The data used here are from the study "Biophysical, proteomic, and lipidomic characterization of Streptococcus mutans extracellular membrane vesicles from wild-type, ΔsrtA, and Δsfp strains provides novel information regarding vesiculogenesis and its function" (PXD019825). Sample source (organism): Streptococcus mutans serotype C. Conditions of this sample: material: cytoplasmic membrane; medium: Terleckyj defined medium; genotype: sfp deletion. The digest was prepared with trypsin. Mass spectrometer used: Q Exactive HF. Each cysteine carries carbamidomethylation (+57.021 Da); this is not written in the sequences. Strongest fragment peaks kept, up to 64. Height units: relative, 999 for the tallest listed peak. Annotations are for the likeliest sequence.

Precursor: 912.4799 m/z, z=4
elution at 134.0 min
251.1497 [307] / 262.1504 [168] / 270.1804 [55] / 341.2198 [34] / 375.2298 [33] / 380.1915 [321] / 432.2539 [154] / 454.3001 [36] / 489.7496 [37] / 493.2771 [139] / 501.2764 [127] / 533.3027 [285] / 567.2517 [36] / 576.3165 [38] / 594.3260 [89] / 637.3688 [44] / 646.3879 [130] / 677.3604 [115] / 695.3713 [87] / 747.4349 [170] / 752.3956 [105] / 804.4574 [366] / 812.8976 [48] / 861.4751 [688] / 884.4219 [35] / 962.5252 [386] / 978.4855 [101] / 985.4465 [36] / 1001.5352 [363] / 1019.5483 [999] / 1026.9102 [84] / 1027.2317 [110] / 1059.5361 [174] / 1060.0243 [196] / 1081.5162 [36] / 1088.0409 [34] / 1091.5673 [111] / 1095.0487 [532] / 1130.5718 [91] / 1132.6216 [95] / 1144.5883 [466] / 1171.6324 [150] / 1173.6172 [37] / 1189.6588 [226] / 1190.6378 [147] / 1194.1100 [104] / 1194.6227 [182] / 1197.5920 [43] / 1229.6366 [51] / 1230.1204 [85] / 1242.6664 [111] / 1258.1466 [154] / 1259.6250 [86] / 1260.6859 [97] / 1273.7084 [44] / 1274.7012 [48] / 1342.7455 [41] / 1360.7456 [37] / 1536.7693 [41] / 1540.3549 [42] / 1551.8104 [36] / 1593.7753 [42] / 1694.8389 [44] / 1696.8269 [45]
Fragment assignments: 251.1497: b2, 262.1504: y2, 270.1804: int. AVV, 341.2198: int. AVVA, 375.2298: y3, 380.1915: b3, 432.2539: y4, 489.7496: b9(2+), 493.2771: b4, 501.2764: y11-H2O(2+), 533.3027: y5, 576.3165: b5-H2O, 594.3260: b5, 646.3879: y6, 677.3604: b6-H2O, 695.3713: b6, 747.4349: y7, 752.3956: b7, 804.4574: y8, 861.4751: y9, 962.5252: y10, 978.4855: b9, 1001.5352: y11-H2O, 1019.5483: y11, 1059.5361: b20(2+), 1091.5673: b10, 1095.0487: b21(2+), 1132.6216: y12, 1144.5883: b22(2+), 1171.6324: y13-H2O, 1189.6588: y13, 1194.1100: b23(2+), 1229.6366: b24(2+), 1242.6664: y14-H2O, 1258.1466: b25(2+), 1260.6859: y14, 1342.7455: y15-NH3, 1551.8104: b14
ID: IHELTTGPEILEAFGSHGLDAVVAGIGTGGTITGISR
Match confidence: 99%
PTMs: none | Monoisotopic mass: 3645.9002 Da | Error: -2.7 ppm | Share of listed intensity explained: 82% | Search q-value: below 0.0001 | From protein: Cysteine synthase (cysK, A0AAX1JZP6) | Protein positions: 153-189 | Neutral mass: 3645.890 Da